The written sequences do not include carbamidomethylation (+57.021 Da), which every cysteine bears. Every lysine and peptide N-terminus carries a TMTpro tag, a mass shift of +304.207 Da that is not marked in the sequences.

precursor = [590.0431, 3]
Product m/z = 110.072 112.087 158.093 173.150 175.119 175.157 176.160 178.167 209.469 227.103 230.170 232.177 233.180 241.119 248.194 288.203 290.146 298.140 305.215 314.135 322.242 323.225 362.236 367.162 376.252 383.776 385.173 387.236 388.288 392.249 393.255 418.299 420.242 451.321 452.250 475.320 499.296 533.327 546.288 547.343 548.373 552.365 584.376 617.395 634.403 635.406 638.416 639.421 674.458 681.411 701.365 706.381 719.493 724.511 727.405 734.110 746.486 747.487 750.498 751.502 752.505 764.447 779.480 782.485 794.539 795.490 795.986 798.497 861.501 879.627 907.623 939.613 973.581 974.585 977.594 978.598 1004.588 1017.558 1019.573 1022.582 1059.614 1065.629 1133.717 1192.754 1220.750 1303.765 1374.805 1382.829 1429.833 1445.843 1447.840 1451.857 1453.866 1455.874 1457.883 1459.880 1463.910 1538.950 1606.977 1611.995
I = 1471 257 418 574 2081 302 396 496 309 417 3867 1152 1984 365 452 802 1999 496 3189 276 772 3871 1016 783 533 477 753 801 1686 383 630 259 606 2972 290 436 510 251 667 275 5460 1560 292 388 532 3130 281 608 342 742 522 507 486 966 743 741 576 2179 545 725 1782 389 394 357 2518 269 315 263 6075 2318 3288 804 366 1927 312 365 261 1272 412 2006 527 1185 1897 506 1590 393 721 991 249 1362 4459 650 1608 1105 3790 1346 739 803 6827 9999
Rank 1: GKLPESPK, probability 99%
Calculated monoisotopic mass: 1767.1076 Da | Precursor mass error: -0.1 ppm | Share of listed intensity explained: 29% | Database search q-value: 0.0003 | From protein: Nucleolar transcription factor 1 (UBTF, A0A9F5MXQ4) | Location: 479-486 | Species: Python bivittatus | Order taken from the database: none
Interpreted peaks:
451.321 y1 +K
548.373 y2 +P
635.406 y3 +S
764.447 y4 +E
861.501 y5 +P
974.585 y6 +L
362.236 b1 +G
794.539 b2 +K
907.623 b3 +L
1133.717 b5 +PE
1220.750 b6 +S
617.395 y3-H2O
879.627 a3
1192.754 a6
314.135 PES internal
305.215 whole tag

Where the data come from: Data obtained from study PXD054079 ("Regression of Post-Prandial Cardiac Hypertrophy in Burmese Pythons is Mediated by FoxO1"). The sample was sourced from Python bivittatus. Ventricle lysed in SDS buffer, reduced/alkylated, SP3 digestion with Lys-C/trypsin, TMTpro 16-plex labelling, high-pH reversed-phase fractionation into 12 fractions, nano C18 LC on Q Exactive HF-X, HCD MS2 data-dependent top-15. Conditions of this sample: material: heart ventricle tissue; mixed: pooled feeding timepoints (TMT multiplex). Digestion: trypsin. The mass spectrometer was Q Exactive HF-X. Charge deconvolution was applied to those fragments whose charge was readable.